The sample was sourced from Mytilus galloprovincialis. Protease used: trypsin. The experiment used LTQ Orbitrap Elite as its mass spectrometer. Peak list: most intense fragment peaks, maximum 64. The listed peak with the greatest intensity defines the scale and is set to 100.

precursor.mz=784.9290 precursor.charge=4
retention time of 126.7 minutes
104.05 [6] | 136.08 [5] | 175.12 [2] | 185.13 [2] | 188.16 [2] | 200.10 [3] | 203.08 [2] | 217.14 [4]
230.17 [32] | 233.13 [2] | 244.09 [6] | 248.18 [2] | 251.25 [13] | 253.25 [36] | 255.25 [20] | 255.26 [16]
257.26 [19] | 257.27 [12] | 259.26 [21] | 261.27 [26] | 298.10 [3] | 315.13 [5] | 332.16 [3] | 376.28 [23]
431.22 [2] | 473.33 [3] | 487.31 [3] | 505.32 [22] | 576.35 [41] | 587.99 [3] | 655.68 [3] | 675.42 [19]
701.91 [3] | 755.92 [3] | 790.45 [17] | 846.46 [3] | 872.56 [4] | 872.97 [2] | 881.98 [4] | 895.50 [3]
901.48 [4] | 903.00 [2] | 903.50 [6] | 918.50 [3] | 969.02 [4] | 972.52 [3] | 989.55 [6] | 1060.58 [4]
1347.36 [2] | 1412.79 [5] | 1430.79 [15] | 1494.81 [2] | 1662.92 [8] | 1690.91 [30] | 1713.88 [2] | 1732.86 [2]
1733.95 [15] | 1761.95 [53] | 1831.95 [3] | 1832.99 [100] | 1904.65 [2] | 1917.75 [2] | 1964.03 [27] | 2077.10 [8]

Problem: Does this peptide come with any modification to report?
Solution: Yes, this peptide carries a TMT 6/10/11-plex tag on the N-terminus, a TMT 6/10/11-plex tag on K2 and a TMT 6/10/11-plex tag on K23.

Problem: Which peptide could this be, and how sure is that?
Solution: (tmt)-VK(tmt)ADRDEASPYAAMLAAQDVAEK(tmt), secure

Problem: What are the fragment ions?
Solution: 104.05 (immonium M), 136.08 (immonium Y), 185.13 (int. LA), 200.10 (int. AQ), 203.08 (int. AM), 230.17 (intact tag), 244.09 (int. QD), 315.13 (int. AQD), 332.16 (int. PYA), 376.28 (y1), 487.31 (y2-18), 505.32 (y2), 576.35 (y3), 587.99 (b12^3), 675.42 (y4), 755.92 (b10-17^2), 790.45 (y5), 872.56 (b4), 872.97 (b12-17^2), 901.48 (y6-17), 918.50 (y6), 972.52 (y7-17), 989.55 (y7), 1060.58 (y8), 1412.79 (b9-18), 1430.79 (b9), 1662.92 (a11), 1690.91 (b11), 1733.95 (a12), 1761.95 (b12), 1832.99 (b13), 1964.03 (b14), 2077.10 (b15)

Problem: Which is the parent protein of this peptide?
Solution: Small subunit ribosomal protein S14e (MGAL_10B035440, A0A8B6EGQ2), residues 70 to 92.

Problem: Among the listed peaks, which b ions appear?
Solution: b4, b9, b11, b12, b13, b14 and b15.

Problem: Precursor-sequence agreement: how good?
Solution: The error is +0.8 ppm, given a calculated m/z of 784.9283.

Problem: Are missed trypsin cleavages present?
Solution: 2, located after K2 and R5.